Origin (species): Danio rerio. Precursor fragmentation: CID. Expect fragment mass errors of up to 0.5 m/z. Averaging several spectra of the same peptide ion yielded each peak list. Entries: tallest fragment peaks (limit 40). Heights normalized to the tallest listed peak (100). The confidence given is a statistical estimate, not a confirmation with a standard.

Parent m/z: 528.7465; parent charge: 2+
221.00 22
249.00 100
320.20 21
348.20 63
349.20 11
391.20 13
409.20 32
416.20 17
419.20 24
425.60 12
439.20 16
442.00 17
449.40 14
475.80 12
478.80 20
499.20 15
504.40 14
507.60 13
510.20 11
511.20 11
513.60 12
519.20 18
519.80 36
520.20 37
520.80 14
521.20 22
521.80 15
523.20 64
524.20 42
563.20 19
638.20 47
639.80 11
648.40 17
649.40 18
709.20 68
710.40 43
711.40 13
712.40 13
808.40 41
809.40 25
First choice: Q(pyro)HVANDYAR
How sure: confident, 99%
Next best: none found
Chemical formula: C45H65N15O15
Monoisotopic mass: 1055.4785 Da
Share of listed intensity explained: 53%
What each peak is: 409.20 [y3]; 524.20 [y4]; 638.20 [y5]; 709.20 [y6]; 808.40 [y7]; 249.00 [b2]; 348.20 [b3]; 419.20 [b4]; 648.40 [b6]; 221.00 [a2]; 320.20 [a3]; 391.20 [y3-H2O or a4]; 519.80 [precursor-H2O^2]; 809.40 [y7+i]